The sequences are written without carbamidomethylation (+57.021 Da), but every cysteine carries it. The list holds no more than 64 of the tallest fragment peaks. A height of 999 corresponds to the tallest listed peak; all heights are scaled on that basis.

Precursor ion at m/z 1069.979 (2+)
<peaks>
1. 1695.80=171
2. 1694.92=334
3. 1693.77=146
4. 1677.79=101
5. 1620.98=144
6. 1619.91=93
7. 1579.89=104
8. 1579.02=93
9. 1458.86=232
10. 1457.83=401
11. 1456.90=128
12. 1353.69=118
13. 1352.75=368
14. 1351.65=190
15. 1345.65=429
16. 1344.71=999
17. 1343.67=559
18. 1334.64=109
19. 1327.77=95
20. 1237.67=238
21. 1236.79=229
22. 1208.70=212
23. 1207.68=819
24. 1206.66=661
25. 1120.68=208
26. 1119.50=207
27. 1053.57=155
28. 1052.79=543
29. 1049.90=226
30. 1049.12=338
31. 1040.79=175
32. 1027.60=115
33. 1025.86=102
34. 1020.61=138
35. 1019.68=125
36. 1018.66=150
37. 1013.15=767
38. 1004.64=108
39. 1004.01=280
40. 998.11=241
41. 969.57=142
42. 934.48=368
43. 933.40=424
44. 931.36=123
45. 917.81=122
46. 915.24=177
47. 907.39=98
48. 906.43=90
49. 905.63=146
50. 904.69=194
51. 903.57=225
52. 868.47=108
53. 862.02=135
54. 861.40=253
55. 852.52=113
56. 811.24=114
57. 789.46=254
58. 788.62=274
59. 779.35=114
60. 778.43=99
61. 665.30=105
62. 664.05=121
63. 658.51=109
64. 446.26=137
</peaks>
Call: DSSETYLHSTDDLNDWIK [99%]
PTMs: none | Calculated mass: 2137.9440 Da | Bond coverage: 9 of 17 | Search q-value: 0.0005 | Source protein: Uncharacterized protein YxzC (yxzC, O32286) | Observed mass: 2137.943 Da | Order taken from the database: D1-T5, L13-D15, W16-K18
Ions assigned: 446.26 = y3 | 788.62 = y6 | 903.57 = y7 | 1018.66 = y8 | 1119.50 = y9 | 1206.66 = y10 | 1343.67 = y11 | 1456.90 = y12 | 1619.91 = y13 | 933.40 = b8 | 1020.61 = b9 | 1236.79 = b11 | 1351.65 = b12 | 1693.77 = b15 | 658.51 = y5-NH3 | 778.43 = b7-H2O

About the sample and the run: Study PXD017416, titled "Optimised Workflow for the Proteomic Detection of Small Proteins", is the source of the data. The sample was obtained from Bacillus subtilis subsp. subtilis str. 168. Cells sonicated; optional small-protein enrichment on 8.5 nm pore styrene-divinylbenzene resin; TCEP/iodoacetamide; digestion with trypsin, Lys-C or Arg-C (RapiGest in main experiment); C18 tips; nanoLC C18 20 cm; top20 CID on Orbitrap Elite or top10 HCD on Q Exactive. Experimental condition: strain: 168 trp+; material: cells; extract: Lys-C digest; method: LTQ Orbitrap Elite, CID. Protease used: trypsin. These are CID spectra. Fragment masses are of low resolution, good to about 0.5 m/z.